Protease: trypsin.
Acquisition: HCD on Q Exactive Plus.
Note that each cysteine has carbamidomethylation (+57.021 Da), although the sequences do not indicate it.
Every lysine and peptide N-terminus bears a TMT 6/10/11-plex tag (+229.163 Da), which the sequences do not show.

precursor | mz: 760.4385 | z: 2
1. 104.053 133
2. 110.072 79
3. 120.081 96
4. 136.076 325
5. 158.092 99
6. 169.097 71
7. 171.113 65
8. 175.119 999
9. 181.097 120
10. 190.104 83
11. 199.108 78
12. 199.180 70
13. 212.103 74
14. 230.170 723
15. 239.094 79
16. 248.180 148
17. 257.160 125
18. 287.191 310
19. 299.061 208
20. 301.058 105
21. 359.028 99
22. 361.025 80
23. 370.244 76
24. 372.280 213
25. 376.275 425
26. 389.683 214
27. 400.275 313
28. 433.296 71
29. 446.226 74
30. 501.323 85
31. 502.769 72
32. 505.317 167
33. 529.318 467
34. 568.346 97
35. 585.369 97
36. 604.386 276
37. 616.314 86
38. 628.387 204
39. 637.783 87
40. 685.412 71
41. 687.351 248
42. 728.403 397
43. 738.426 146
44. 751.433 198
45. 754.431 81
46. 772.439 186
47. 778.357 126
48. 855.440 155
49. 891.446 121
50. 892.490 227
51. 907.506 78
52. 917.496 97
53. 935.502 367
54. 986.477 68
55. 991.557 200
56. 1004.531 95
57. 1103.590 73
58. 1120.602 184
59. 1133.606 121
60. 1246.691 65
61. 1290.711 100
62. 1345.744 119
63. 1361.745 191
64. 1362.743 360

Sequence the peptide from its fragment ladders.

The precursor sits at m/z 760.4385 with charge 2+, so the neutral mass is 1518.862 Da.

y series, read from the C-terminus, starting from water plus a proton (19.018):
y1 175.119: +156.101 = R
y 585.369: +410.250 = a stretch of undetermined residues
y 892.490: +307.121 = a stretch of undetermined residues
y 991.557: +99.067 = V
y 1120.602: +129.045 = E
Step from the last y ion to MH+: 399.27 = maybe A + V, or G + L/I, after taking off the terminal +229.16; order not shown

From the N-terminus, the b series, with one proton (1.007) as its origin:
b1 287.191: +286.184 = G with the terminal +229.16
b2 400.275: +113.084 = L/I
b3 529.318: +129.043 = E
b4 628.387: +99.069 = V
b5 685.412: +57.025 = G
b6 772.439: +87.027 = S
b7 935.502: +163.063 = Y
b9 1133.606: +198.104 = maybe P + T; order not shown
b10 1246.691: +113.085 = L/I
b11 1345.744: +99.053 = V
From the last b ion to the whole peptide (MH+, less water): 156.12 = R

Combined: GLEVGSY<gap 198.104>LVR. These steps give only the mass of each gap. L = Leu or Ile.

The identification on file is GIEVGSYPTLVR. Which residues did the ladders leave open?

PT accounts for the 198.104 gap (calc. 198.100).
The peptide's calculated mass is 1518.861 Da.

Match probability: 99%
Peaks accounted for: 175.119 [y1]; 230.170 [intact tag]; 529.318 [b3]; 935.502 [b7]; 136.076 [Imm-Y]; 400.275 [b2]; 287.191 [b1]; 892.490 [y8]; 372.280 [a2]; 628.387 [b4]; 991.557 [y9]; 751.433 [prec-H2O++]; 772.439 [b6]; 1120.602 [y10]; 257.160 [y2-NH3]; 1133.606 [b9]; 181.097 [PT-H2O internal]; 1345.744 [b11]; 158.092 [y1-NH3]; 568.346 [y5-NH3]; 917.496 [b7-H2O]; 585.369 [y5]; 501.323 [a3]; 754.431 [b6-H2O]; 199.108 [PT internal]; 907.506 [a7]; 370.244 [y3-NH3]; 685.412 [b5]; 1246.691 [b10]; 171.113 [PT-CO internal]